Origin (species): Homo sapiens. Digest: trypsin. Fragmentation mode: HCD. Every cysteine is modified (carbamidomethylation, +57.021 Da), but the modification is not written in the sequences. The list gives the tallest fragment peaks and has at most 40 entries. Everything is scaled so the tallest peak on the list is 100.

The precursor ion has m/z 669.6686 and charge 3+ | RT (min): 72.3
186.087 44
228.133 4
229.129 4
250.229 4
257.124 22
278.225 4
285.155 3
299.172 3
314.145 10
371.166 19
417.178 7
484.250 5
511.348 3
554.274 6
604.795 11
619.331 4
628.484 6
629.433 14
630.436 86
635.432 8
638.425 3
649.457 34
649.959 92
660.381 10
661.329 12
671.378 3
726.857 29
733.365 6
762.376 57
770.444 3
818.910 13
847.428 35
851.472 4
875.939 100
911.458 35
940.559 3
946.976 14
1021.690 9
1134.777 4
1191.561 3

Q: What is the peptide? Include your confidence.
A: [Carbamyl]-AAAGGLAMLTSMRPTLCSR, firm, 99%

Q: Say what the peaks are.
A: y6 at 733.37, y9++ at 554.27, y10++ at 604.80, y12++ at 726.86, y13++ at 762.38, y14++ at 818.91, y15++ at 847.43, y16++ at 875.94, y17++ at 911.46, y18++ at 946.98, b2 at 186.09, b3 at 257.12, b4 at 314.15, b5 at 371.17, b6 at 484.25, y10-NH3 at 1191.56, a3 at 229.13, internal-GGL at 228.13, internal-AGGL at 299.17

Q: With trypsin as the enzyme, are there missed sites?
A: No site was missed.

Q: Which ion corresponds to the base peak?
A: m/z 875.939: y16++, the last 16 residues (GGLAMLTSMRPTLCSR), charge 2+.

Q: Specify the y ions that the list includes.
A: y6, y9, y10, y12, y13, y14, y15, y16, y17 and y18.

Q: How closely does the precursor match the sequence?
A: The expected m/z is 669.6693, making the error -1.0 ppm.